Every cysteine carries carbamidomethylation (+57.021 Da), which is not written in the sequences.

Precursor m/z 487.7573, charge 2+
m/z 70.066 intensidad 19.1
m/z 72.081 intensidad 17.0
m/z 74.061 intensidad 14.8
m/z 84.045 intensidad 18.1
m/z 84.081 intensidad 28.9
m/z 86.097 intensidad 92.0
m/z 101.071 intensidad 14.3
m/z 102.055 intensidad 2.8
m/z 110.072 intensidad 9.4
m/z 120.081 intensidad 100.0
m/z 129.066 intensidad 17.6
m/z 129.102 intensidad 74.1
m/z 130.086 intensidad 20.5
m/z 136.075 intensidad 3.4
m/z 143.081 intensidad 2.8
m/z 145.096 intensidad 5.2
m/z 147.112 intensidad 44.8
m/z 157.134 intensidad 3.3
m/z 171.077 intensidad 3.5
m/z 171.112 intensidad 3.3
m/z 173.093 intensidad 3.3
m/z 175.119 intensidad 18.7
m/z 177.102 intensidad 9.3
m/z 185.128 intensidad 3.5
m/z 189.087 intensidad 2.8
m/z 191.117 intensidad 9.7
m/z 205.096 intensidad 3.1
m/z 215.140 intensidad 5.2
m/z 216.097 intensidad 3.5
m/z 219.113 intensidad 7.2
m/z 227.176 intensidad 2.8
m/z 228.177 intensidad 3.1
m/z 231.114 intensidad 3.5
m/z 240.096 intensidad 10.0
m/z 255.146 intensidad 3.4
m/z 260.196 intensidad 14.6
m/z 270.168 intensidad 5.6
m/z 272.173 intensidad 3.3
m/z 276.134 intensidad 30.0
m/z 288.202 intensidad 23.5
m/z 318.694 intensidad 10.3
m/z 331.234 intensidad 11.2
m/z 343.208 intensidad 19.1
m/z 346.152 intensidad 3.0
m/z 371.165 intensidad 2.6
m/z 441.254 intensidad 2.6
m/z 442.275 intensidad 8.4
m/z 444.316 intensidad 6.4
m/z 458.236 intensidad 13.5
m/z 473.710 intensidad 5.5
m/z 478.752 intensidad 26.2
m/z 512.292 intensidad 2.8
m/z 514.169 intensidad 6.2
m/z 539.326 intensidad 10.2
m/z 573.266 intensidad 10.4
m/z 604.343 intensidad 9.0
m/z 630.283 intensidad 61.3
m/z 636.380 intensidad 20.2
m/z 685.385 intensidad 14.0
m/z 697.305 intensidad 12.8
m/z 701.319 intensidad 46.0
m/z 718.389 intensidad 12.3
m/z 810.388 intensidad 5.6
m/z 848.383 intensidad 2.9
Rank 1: QQNCLAIK
ID confidence: 0.99
Not ruled out: none
Modified residues: only the fixed ones; Chemical formula: C40H71N13O13S; Mass error: -1.5 ppm; Bond coverage: 6 of 7; Protein match: Phosphoribosylformylglycinamidine synthase (A0A7M7QV66); Position in protein: 1239-1246; Residues whose order the peaks leave open: none
Annotated peaks: L/I immonium (86.097); y1-H2O (129.102); y1 (147.112); K-NH3 immonium (84.081); p-H2O 2+ (478.752); y1-NH3 (130.086); Q-NH3 immonium (84.045); y2 (260.196); a1 (101.071); b6-H2O (697.305); y6 (718.389); y3 (331.234); b2-NH3 (240.096); y5 (604.343); y4 (444.316); b4-NH3 (514.169); b7-H2O (810.388); b3 (371.165)

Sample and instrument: The sample originates from Nasonia vitripennis. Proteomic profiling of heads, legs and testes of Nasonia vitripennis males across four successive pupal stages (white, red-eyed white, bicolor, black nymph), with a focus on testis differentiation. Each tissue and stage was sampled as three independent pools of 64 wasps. Digestion: trypsin. Mass spectrometer: Q Exactive HF.